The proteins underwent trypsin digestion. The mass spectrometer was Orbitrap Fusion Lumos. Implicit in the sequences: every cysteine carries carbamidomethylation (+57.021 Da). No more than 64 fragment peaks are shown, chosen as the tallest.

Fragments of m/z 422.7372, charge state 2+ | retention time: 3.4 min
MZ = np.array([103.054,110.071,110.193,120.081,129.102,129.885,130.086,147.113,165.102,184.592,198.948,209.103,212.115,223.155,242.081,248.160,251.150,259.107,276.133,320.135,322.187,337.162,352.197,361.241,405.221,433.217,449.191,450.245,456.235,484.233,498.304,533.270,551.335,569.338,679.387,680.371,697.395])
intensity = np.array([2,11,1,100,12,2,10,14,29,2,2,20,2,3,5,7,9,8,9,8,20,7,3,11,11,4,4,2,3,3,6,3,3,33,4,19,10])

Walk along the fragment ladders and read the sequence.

With m/z 422.7372 and charge 2+, the precursor has a neutral mass of 843.460 Da.

Start at 19.018 (water plus a proton) and follow the y series from the C-terminus:
y1 147.113: +128.095 = K
y2 248.160: +101.047 = T
y3 361.241: +113.081 = L/I
y4 498.304: +137.063 = H
y5 569.338: +71.034 = A
y6 697.395: +128.057 = Q
From the final y ion to the full peptide (MH+): 147.07 = F

b ions in order from the N-terminus, measured from a proton (1.007):
b2 276.133: +275.126 = a gap, perhaps F + Q, or K + M(+15.99)
b4 484.233: +208.100 = a gap, perhaps A + H
Beyond the last b ion, up to the whole peptide (MH+, less water): 342.22 = a stretch of undetermined residues

Calculated mass 843.460 Da; matched peptide FQAHLTK. The ladders do not distinguish L from I.

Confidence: 0.99
Peak annotations:
Imm-F 120.081
y5 569.338
internal-AHL 322.187
internal-AH 209.103
y6-NH3 680.371
y1 147.113
y1-H2O 129.102
y3 361.241
Imm-H 110.071
y1-NH3 130.086
y6 697.395
b2 276.133
internal-HL 251.150
b2-NH3 259.107
y2 248.160
internal-QAH 337.162
y4 498.304
y6-H2O 679.387
internal-HLT 352.197
internal-HL-CO 223.155
b4 484.233
a4 456.235
y5-H2O 551.335
internal-QAHL 450.245